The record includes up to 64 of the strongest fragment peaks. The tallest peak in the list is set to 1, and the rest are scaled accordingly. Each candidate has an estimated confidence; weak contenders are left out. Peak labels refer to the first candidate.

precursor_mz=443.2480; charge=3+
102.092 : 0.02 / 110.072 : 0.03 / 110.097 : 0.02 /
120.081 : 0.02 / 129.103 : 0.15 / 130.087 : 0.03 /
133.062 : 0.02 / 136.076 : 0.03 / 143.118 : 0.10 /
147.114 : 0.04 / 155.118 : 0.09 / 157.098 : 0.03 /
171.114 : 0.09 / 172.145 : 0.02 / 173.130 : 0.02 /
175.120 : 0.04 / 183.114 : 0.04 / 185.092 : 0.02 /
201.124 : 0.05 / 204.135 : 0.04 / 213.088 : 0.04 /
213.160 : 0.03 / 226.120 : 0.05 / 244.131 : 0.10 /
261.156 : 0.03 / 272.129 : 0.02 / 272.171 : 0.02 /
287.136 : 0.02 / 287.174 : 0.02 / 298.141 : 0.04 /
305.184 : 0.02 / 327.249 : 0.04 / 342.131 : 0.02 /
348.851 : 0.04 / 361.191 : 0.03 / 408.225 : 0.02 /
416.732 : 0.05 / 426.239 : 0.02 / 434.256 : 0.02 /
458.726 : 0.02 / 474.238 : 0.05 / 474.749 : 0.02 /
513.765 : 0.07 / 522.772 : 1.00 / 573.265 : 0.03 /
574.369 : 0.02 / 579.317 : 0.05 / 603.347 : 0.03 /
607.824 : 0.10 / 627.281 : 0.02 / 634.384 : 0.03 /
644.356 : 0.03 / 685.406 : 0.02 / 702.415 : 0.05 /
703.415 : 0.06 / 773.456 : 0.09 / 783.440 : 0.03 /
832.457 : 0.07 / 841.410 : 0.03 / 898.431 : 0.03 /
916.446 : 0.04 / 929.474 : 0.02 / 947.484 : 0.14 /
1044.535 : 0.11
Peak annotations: y1 +K = 147.11, y2 +G = 204.14, y3 +T = 305.18, y5 +RL = 574.37, y6 +E = 703.42, y7 +E = 832.46, y7²⁺ = 416.73, y8 +D = 947.48, y9 +P = 1044.54, y9²⁺ = 522.77, y9³⁺ = 348.85, y10²⁺ +L = 579.32, y11²⁺ +G = 607.82, b2 +LG = 171.11, y1-H2O = 129.10, y1-NH3 = 130.09, y3-H2O = 287.17, y4-NH3²⁺ = 201.12, y6-H2O = 685.41, y8-H2O = 929.47, y9-H2O²⁺ = 513.77, a2 = 143.12, int(PD-CO) = 185.09, int(PD) = 213.09, int(PDE) = 342.13
Hits:
* LGLPDEERLTGK: 0.99
Elemental formula: C57H98N16O20
Monoisotopic mass: 1326.7143 Da
Species: Nitratidesulfovibrio vulgaris
Stretches of unproven order: R8-L9

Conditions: Organisms in this study: Nitratidesulfovibrio vulgaris str. Hildenborough and Methanococcus maripaludis S2. Proteins were subjected to digestion with trypsin. Fragmentation was carried out by HCD, with Orbitrap Exploris 480 as the instrument.